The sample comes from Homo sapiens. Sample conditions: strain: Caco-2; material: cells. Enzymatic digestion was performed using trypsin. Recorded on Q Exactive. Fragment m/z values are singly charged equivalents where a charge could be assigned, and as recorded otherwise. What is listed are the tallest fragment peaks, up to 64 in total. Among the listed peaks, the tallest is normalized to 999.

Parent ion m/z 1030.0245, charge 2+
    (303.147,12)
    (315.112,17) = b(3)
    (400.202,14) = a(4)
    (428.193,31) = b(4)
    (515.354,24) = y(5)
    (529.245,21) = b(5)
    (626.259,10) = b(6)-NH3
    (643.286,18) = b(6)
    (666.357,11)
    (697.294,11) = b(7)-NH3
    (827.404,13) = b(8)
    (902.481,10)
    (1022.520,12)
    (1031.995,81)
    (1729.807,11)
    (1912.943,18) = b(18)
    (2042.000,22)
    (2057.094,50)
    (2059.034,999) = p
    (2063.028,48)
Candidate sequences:
- PC(cam)GITNALSEEDKEALIAK, probability 0.90
Mods: carbamidomethylation on C2
Molecular formula: C87H147N23O32S
Calculated mass: 2058.0303 Da
Error: +2.0 ppm
Share of listed intensity explained: 82%
Backbone bonds with an ion: 7 of 18
From protein: Bifunctional glutamate/proline--tRNA ligase (EPRS1, P07814)
Taxon: Homo sapiens
Neutral mass: 2058.034 Da
Specificity: one end was not made by the enzyme